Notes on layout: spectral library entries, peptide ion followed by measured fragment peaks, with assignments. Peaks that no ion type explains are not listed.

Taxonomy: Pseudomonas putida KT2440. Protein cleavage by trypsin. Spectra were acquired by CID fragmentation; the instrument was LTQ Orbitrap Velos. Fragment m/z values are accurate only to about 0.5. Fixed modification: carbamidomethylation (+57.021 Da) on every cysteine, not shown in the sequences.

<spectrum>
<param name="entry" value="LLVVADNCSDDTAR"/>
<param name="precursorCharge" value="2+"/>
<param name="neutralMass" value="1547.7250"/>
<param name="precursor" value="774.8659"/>
<mz>227.2 326.4 397.4 425.4 462.2 468.3 496.4 577.2 612.4 661.9 664.3 665.4 708.5 718.4 725.4 824.4 825.4 885.4 938.3 939.3 1036.3 1053.4 1054.3 1124.4 1125.4 1202.6 1223.5 1224.5 1322.5 1323.6</mz>
<abundance>0.07 0.16 0.14 0.08 0.11 0.05 0.08 0.11 0.33 0.55 0.37 0.06 0.06 0.06 0.11 0.33 0.08 0.06 0.30 0.10 0.06 0.72 0.32 1.00 0.42 0.05 0.42 0.19 0.12 0.05</abundance>
<ion>"b2" "b3" "a4" "b4" "y4" "a5" "b5" "y5" "y11(2+)" "y12(2+)" "y6" "y6 isotope" "b7-17" "y13(2+)" "b7" "y7" "y7 isotope" "b8" "y8" "y8 isotope" "y9-17" "y9" "y9 isotope" "y10" "y10 isotope" "b11" "y11" "y11 isotope" "y12" "y12 isotope"</ion>
</spectrum>
P(correct): 0.99

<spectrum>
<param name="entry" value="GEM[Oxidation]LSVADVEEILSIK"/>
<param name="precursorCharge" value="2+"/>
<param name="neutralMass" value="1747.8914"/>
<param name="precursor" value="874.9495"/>
<mz>334.2 460.4 534.2 573.3 615.4 633.3 686.4 687.5 702.5 704.4 814.5 831.5 832.6 900.5 918.4 930.5 931.5 1045.6 1046.6 1047.4 1116.6 1117.6 1215.7 1216.6 1271.6 1289.6 1302.7 1303.7 1384.7 1402.7 1403.7 1415.7</mz>
<abundance>0.06 0.06 0.06 0.08 0.08 0.07 0.13 0.04 0.12 0.07 0.05 0.28 0.06 0.04 0.05 0.12 0.05 0.44 0.16 0.06 1.00 0.27 0.25 0.08 0.04 0.05 0.20 0.09 0.05 0.15 0.11 0.06</abundance>
<ion>"b3" "y4" "b5" "y5" "b6-18" "b6" "b7-18" "b7-18 isotope" "y6" "b7" "y7-17" "y7" "y7 isotope" "b9-18" "b9" "y8" "y8 isotope" "y9" "y9 isotope" "b10" "y10" "y10 isotope" "y11" "y11 isotope" "b12-18" "b12" "y12" "y12 isotope" "b13-18" "b13" "b13 isotope" "y13"</ion>
</spectrum>
P(correct): 0.99